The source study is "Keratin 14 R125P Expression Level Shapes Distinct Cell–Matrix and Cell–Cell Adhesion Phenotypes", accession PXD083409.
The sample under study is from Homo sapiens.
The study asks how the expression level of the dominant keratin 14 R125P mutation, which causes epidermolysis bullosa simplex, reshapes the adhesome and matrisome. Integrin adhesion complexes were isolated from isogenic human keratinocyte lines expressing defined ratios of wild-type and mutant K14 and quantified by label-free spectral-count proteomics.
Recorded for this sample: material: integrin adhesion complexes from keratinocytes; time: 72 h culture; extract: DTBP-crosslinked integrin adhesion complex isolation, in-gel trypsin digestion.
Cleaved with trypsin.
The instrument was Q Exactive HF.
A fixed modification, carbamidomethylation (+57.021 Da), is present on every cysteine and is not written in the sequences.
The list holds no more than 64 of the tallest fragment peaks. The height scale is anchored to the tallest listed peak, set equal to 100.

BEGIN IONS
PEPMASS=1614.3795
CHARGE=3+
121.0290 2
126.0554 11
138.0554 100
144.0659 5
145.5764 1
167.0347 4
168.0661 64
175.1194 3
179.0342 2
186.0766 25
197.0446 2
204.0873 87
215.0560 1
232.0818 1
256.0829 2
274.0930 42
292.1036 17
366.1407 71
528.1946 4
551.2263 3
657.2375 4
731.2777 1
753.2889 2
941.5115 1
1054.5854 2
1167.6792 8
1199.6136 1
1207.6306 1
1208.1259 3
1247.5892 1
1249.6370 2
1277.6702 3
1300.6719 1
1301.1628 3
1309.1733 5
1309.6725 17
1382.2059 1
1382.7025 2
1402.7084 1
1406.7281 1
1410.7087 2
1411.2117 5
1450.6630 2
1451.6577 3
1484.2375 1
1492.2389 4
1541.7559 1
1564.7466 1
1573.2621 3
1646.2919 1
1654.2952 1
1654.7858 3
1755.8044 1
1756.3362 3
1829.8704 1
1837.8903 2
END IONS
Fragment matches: y1 +R = 175.1194, y2²⁺ +D = 145.5764, y4 +NM(+15.99) = 551.2263, y6 +SD = 753.2889, y11 = 1247.5892, b8 = 941.5115, b9 +L = 1054.5854, b10 +L = 1167.6792, HexNAc fragment oxonium = 138.0554, HexNAc fragment oxonium = 144.0659, HexNAc-2H2O oxonium = 168.0661, HexNAc-H2O oxonium = 186.0766, HexNAc oxonium = 204.0873, NeuAc-H2O oxonium = 274.0930, NeuAc oxonium = 292.1036, HexHexNAc oxonium = 366.1407, Hex2HexNAc oxonium = 528.1946, HexHexNAcNeuAc oxonium = 657.2375, Y0²⁺ = 1207.6306, Y1²⁺ = 1309.1733, Y1+Fuc²⁺ = 1382.2059, Y2²⁺ = 1410.7087, Y0²⁺ isotope = 1208.1259, Y1²⁺ isotope = 1309.6725, Y1+Fuc²⁺ isotope = 1382.7025, Y2²⁺ isotope = 1411.2117
Peptide call: KIESINQQLLPLGN(+2424.87)ISDNM(+15.99)DR isolated at M+2
How sure: 0.90
PTMs: an N-glycan of composition HexNAc5Hex6Fuc1NeuAc1 on N14 and oxidation on M19
Intensity explained: 87%
Backbone bonds with an ion: 7 of 20
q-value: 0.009
Source protein: Laminin subunit alpha-3 (LAMA3, Q16787)
Location: 2352-2372
Organism: Homo sapiens
Precursor neutral mass: 4840.117 Da (M+2 peak)
Order not fixed by the main ion series: K1-Q8, P11-I15, S16-D17, N18-M19